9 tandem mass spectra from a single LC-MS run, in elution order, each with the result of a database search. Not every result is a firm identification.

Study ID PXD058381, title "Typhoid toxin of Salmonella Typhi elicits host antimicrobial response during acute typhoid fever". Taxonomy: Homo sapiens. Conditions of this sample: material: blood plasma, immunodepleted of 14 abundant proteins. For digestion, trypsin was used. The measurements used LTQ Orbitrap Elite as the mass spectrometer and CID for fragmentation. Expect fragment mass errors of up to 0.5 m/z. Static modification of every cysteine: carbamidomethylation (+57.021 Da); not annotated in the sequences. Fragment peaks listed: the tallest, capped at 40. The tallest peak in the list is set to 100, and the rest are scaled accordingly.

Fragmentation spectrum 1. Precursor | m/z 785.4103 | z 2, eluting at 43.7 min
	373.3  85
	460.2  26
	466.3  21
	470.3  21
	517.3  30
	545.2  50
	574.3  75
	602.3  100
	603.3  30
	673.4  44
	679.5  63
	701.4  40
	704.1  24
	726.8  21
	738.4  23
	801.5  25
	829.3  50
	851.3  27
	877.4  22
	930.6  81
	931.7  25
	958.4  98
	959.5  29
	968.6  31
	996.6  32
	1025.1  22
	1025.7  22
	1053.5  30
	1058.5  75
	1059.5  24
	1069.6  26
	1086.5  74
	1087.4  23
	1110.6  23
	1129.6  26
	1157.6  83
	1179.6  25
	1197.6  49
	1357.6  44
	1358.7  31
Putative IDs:
1. VLSLAQEQVGGS(fo)PEK [very low, 35%]
2. VLS(fo)LAQEQVGGSPEK [very low, 5%]
The doubt is over which residue is modified.
Peak annotations for the leading candidate: 373.3 -> y3, 466.3 -> b5-H2O, 470.3 -> y4-H2O, 545.2 -> y5, 602.3 -> y6, 603.3 -> y6 13C, 679.5 -> y13 2+, 701.4 -> y7, 829.3 -> y8, 958.4 -> y9, 959.5 -> y9 13C, 968.6 -> b9, 1086.5 -> y10, 1087.4 -> y10 13C, 1157.6 -> y11, 1179.6 -> b12-H2O, 1197.6 -> b12, 1357.6 -> y13, 1358.7 -> y13 13C

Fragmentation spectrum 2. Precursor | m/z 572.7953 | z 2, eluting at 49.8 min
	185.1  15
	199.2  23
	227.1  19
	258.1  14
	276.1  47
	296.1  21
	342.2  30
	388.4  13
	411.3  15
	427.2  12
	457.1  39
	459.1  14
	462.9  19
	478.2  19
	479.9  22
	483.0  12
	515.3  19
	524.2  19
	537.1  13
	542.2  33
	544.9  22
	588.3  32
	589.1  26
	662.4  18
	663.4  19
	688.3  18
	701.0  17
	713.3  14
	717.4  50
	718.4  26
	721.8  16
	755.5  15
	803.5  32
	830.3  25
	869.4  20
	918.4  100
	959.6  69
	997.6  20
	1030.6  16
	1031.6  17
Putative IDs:
1. LLDS(fo)LPSDTR [low, 45%]
2. LLDSLPS(fo)DTR [low, 40%]
The doubt is over which residue is modified.
Protein: Plasma protease C1 inhibitor (SERPING1, P05155)
Peak annotations for the leading candidate: 199.2 -> a2, 227.1 -> b2, 258.1 -> y2-H2O, 276.1 -> y2, 342.2 -> b3, 457.1 -> b4, 478.2 -> y4, 688.3 -> y6, 803.5 -> y7, 869.4 -> b8, 918.4 -> y8, 1031.6 -> y9

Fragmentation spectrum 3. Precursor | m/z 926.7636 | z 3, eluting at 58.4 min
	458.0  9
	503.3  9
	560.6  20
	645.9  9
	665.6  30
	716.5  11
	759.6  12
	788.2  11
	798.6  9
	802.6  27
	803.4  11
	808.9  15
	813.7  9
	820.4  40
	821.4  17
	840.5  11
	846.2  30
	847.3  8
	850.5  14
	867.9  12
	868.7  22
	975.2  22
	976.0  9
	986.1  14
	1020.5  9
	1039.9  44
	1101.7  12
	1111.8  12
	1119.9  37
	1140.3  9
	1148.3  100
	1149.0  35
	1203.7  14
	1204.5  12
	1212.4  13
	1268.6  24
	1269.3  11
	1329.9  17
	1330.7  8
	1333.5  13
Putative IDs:
1. LELQGCEVNGCSTPLGMEN(deam)GKIENK [low, 45%]
2. LELQGCEVN(deam)GCSTPLGMENGKIENK [low, 40%]
The doubt is over which residue is modified.
Protein: Coagulation factor V (F5, P12259)
Peak annotations for the leading candidate: 503.3 -> y4, 560.6 -> y15 3+ or y10 2+, 716.5 -> y13 2+, 846.2 -> y23 3+, 868.7 -> y16 2+, 975.2 -> y18 2+, 1039.9 -> y19 2+, 1119.9 -> y20 2+, 1148.3 -> y21 2+, 1212.4 -> y22 2+, 1268.6 -> y23 2+, 1333.5 -> y24 2+

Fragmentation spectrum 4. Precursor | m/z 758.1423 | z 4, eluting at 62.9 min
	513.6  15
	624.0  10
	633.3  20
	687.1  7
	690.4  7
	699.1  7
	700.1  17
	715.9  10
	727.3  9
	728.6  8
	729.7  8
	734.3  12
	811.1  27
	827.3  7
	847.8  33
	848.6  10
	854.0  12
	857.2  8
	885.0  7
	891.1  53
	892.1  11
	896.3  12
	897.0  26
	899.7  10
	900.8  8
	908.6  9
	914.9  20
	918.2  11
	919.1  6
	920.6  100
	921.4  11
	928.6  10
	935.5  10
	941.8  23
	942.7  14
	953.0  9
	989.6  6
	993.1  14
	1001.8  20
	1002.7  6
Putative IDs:
1. NGVAQEPVHLDSPAIKHQ(deam)FLLTGDTQGR [low, 45%]
2. N(deam)GVAQEPVHLDSPAIKHQFLLTGDTQGR [low, 40%]
The doubt is over which residue is modified.
Protein: Alpha-1B-glycoprotein (A1BG, P04217)
Peak annotations for the leading candidate: 633.3 -> y6, 734.3 -> y7, 891.1 -> b25 3+, 920.6 -> y25 3+, 935.5 -> y17 2+, 993.1 -> y18 2+

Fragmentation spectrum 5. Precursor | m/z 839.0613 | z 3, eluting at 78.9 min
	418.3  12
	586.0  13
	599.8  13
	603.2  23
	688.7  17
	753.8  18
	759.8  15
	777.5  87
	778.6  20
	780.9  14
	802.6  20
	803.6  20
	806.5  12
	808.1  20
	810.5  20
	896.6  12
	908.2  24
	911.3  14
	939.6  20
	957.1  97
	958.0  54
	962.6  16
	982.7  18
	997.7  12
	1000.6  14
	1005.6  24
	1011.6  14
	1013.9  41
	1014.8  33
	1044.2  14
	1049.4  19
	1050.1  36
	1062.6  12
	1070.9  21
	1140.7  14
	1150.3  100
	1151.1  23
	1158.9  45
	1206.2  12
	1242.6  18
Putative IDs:
1. AQW(diox)ANPFDPSKTEDSSSFLIDK [high, 90%]
Bonds covered: 9 of 21 | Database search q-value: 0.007 | Protein: Thyroxine-binding globulin (SERPINA7, P05543)
Peak annotations: 418.3 -> b3, 603.2 -> b5, 688.7 -> b12 2+, 777.5 -> y14 2+, 810.5 -> b14 2+, 896.6 -> y8, 957.1 -> y17 2+, 1011.6 -> y9, 1013.9 -> y18 2+, 1049.4 -> y19 2+, 1070.9 -> b19 2+, 1140.7 -> y10, 1158.9 -> y20 2+

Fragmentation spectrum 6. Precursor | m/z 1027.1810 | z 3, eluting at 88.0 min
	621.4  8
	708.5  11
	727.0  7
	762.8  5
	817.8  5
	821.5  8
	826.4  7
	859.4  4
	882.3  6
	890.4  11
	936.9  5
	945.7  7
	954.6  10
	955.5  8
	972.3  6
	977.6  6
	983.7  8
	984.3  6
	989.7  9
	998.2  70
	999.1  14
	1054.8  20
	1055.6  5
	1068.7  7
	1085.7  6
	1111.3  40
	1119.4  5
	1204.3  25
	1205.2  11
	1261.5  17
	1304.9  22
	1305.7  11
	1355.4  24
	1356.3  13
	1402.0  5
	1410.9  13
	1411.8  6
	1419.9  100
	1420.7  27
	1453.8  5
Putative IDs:
1. LQETSNWLLSQQQAD(-h2o)GSFQDLSPVIHR [low, 45%]
2. LQETSNWLLSQQQADGSFQD(-h2o)LSPVIHR [very low, 25%]
3. LQETSNWLLSQQQADGS(-h2o)FQDLSPVIHR [very low, 15%]
The doubt is over which residue is modified.
Protein: Complement C4-B (C4B, P0C0L5)
Peak annotations for the leading candidate: 621.4 -> y5, 708.5 -> y6, 727.0 -> y13 2+, 762.8 -> y14 2+, 821.5 -> y7, 826.4 -> y15 2+, 859.4 -> b7, 890.4 -> y16 2+, 954.6 -> y17 2+, 972.3 -> b8, 989.7 -> y26 3+ or y18-NH3 2+, 998.2 -> y18 2+, 1054.8 -> y19 2+, 1068.7 -> b9-NH3, 1085.7 -> b9, 1111.3 -> y20 2+, 1204.3 -> y21 2+, 1261.5 -> y22 2+, 1304.9 -> y23 2+, 1355.4 -> y24 2+, 1419.9 -> y25 2+

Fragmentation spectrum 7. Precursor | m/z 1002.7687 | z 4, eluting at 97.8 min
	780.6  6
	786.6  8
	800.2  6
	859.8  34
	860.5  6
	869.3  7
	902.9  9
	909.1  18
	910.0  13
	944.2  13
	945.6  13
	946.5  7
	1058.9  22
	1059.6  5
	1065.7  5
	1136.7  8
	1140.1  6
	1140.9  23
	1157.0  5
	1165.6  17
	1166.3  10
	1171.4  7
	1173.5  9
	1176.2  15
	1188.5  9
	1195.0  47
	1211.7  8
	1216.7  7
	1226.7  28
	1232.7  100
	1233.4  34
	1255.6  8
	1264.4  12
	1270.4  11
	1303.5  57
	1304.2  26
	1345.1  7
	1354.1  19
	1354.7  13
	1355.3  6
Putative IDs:
1. AGALNSNDAFVLKTPSAAYLWVGTGASEAEKTGAQELLR selected as M+1 [moderate, 70%]
2. AGALNSNDAFVLKTPSAAYLWVGTGASEAEKTGAQ(deam)ELLR [very low, 10%]
Either deamidation, or the instrument picked a heavier isotope.
Peak annotations for the leading candidate: 780.6 -> y15 2+, 786.6 -> y7, 902.9 -> y26 3+, 909.1 -> y18 2+, 945.6 -> y27 3+, 1058.9 -> y20 2+, 1136.7 -> b22-H2O 2+, 1140.1 -> y21 2+, 1173.5 -> b12, 1232.7 -> y35 3+, 1303.5 -> y25 2+, 1354.1 -> y26 2+

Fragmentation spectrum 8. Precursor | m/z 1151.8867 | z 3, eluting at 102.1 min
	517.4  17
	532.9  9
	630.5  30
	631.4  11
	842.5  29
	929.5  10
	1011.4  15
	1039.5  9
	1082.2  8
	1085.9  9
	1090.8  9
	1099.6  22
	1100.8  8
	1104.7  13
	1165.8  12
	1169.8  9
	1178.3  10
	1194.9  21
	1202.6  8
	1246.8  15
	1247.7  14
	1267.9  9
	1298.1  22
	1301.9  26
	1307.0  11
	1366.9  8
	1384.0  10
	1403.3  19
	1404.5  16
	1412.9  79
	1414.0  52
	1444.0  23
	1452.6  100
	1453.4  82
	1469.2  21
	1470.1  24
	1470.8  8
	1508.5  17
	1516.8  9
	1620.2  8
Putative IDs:
1. (fo)-FSCKPGFTIVGPNSVQCYHFGLSPDLPICK [very low, 30%]
2. FS(fo)CKPGFTIVGPNSVQCYHFGLSPDLPICK [very low, 5%]
The doubt is over which residue is modified.
Peak annotations for the leading candidate: 517.4 -> y4, 630.5 -> y5, 842.5 -> y7, 929.5 -> y8, 1011.4 -> y17 2+ or y27 3+, 1099.6 -> y10, 1100.8 -> y10 13C, 1104.7 -> b19 2+, 1165.8 -> b10, 1178.3 -> b20 2+, 1194.9 -> y21 2+, 1246.8 -> y11, 1247.7 -> y11 13C, 1301.9 -> y23 2+, 1307.0 -> b23 2+, 1384.0 -> y12, 1412.9 -> b25 2+, 1452.6 -> y26 2+, 1469.2 -> b26 2+, 1620.2 -> b15

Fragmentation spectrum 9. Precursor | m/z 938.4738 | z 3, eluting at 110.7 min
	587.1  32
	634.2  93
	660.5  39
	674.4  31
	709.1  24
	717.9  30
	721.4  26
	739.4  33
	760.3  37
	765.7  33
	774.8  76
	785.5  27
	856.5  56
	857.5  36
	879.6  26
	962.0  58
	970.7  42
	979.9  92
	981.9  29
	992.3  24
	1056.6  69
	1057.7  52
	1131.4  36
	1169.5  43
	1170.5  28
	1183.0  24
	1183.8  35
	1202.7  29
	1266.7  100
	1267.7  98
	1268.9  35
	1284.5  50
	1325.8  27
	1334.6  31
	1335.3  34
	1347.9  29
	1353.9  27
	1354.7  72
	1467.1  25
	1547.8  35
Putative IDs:
1. LADSKNDNDNIFLSPLSISTAFAMTK [high, 90%]
Bonds covered: 7 of 25 | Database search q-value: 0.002 | Protein: Antithrombin-III (SERPINC1, P01008)
Peak annotations: 674.4 -> b12 2+, 774.8 -> b14 2+, 856.5 -> y8, 857.5 -> y8 13C, 879.6 -> b16 2+, 979.9 -> b18 2+, 1056.6 -> y10, 1057.7 -> y10 13C, 1183.0 -> b22 2+, 1266.7 -> y12, 1267.7 -> y12 13C, 1334.6 -> b25 2+, 1353.9 -> y13, 1547.8 -> b14